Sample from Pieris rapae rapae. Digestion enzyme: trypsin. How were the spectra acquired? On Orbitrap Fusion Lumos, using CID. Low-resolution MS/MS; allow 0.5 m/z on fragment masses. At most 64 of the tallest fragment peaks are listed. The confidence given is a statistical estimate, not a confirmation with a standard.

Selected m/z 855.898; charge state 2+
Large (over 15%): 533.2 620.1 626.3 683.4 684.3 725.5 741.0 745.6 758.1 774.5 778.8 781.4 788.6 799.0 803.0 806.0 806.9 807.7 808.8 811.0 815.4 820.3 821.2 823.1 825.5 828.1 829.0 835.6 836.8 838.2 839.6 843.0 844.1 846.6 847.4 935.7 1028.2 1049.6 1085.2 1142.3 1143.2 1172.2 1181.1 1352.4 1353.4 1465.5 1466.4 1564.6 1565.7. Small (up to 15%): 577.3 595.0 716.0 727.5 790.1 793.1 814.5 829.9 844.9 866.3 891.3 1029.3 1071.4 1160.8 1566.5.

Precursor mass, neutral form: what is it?
1709.781 Da [(m/z − 1.00728) × 2].

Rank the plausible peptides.
(-17.03)-QGGFC(+57.02)ENDHGGPLLVK
Chance of being right: 99%

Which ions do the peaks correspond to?
b5 = 533.2, y6 = 626.3, y7 = 683.4, b7-H2O = 758.1, y8 = 820.3, prec-H2O²⁺ = 846.6, b8 = 891.3, b9 = 1028.2, b9+i = 1029.3, y10 = 1049.6, b10 = 1085.2, b11 = 1142.3, b13 = 1352.4, b13+i = 1353.4, b14 = 1465.5, b14+i = 1466.4, b15 = 1564.6, b15+i = 1565.7

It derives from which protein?
Peptidase S1 domain-containing protein (PIBRA_LOCUS12789, A0A9P0TWU4, Pieris brassicae), residues 332 to 347; the same sequence is also encoded elsewhere (other genes: 2).

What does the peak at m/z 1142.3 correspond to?
That peak, m/z 1142.3, is b11: the first 11 residues (QGGFCENDHGG), charge 1+.